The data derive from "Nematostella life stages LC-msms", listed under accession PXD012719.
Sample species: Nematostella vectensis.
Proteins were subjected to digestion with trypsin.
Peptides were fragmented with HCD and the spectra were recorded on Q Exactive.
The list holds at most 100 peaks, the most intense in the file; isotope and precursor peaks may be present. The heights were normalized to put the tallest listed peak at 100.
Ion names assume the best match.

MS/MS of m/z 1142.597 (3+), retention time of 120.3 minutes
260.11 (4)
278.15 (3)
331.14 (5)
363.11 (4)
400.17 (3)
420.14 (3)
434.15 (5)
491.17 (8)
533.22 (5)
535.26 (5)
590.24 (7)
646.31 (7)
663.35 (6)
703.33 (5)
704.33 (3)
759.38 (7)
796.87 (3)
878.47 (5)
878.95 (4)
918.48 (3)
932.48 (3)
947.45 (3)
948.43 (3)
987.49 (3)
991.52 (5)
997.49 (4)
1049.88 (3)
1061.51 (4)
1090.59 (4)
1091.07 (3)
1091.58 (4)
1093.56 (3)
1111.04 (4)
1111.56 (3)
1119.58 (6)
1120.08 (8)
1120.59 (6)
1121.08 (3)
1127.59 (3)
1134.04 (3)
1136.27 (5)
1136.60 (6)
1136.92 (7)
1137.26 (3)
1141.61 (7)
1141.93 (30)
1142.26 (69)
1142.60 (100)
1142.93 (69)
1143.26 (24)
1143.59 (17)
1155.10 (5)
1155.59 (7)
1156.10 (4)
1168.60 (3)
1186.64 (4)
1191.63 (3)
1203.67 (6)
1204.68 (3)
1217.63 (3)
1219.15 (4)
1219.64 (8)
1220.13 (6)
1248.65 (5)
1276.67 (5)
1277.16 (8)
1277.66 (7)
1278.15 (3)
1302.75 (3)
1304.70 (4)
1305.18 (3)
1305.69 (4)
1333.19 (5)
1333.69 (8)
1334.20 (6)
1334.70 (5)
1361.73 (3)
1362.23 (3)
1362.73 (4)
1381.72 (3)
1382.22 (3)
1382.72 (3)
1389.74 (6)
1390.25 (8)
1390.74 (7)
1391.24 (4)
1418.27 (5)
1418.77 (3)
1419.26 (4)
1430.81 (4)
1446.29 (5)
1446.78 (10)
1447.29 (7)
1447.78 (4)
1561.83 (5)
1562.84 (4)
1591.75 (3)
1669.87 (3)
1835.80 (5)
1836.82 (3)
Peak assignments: 260.11 -> b2; 278.15 -> y2; 420.14 -> b3; 491.17 -> b4; 535.26 -> y4; 590.24 -> b5; 663.35 -> y5; 703.33 -> b6; 704.33 -> b6 iso1; 1127.59 -> y19++; 1142.60 -> precursor+++; 1142.93 -> precursor+++ iso1; 1143.26 -> precursor+++ iso2; 1143.59 -> precursor+++ iso3; 1446.29 -> b25++; 1446.78 -> b25++ iso1; 1447.29 -> b25++ iso2; 1447.78 -> b25++ iso3
Peptide matches: {"[Carbamidomethyl]-MAC[Carbamidomethyl]AVLLLDKAPTFHHM[Oxidation]QVLVNTVKQEMK": "75%"}